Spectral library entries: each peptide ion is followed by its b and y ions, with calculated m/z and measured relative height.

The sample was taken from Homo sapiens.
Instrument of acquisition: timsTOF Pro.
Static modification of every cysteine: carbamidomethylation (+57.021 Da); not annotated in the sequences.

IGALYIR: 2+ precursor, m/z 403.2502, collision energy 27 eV
242.150 95 = b3
451.266 53 = y3
564.350 48 = y4
635.388 69 = y5
692.409 100 = y6

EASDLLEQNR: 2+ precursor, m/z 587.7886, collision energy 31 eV
403.146 100 = b4
417.220 70 = y3
546.263 80 = y4
659.347 72 = y5
772.431 39 = y6
887.458 55 = y7
974.490 86 = y8

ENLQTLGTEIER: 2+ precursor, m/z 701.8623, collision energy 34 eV
647.336 91 = y5
704.357 100 = y6
817.441 86 = y7
918.489 53 = y8
1046.548 42 = y9